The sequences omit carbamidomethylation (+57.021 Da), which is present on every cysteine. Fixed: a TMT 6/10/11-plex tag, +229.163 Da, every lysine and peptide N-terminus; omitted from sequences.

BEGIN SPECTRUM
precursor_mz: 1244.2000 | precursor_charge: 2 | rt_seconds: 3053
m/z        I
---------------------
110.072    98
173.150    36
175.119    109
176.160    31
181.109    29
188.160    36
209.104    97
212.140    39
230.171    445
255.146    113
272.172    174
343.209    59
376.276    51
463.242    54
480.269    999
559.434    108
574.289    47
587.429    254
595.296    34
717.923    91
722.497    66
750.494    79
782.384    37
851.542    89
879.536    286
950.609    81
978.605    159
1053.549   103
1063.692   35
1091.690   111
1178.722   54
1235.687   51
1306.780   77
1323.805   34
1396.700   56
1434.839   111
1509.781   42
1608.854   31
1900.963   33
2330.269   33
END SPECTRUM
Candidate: KYEVLSQQPFTLDHAPR - almost certain
Elemental formula: C108[13C]8H181N27[15N]2O31
Calculated monoisotopic mass: 2486.3687 Da
Error: +6.7 ppm
Intensity explained: 93%
Protein's organism: Mus musculus
Observed mass: 2486.385 Da
Marked peaks: 110.072 (Imm-H) | 175.119 (y1) | 181.109 (internal HA-CO) | 209.104 (internal HA) | 230.171 (intact tag) | 255.146 (y2-NH3) | 272.172 (y2) | 343.209 (y3) | 463.242 (y4-NH3) | 480.269 (y4) | 559.434 (a1) | 574.289 (internal PFTLD) | 587.429 (b1) | 595.296 (y5) | 717.923 (b8^2) | 722.497 (a2) | 750.494 (b2) | 851.542 (a3) | 879.536 (b3) | 950.609 (a4) | 978.605 (b4) | 1053.549 (y9) | 1063.692 (a5) | 1091.690 (b5) | 1178.722 (b6) | 1235.687 (precursor-NH3^2) | 1306.780 (b7) | 1396.700 (y12) | 1434.839 (b8) | 1509.781 (y13) | 1608.854 (y14) | 1900.963 (y16)

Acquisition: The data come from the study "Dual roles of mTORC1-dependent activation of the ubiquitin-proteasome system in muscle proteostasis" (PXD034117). The sample material stems from Mus musculus. Experimental condition: material: skeletal muscle. Digest: trypsin. Tandem mass spectra were obtained on Q Exactive HF.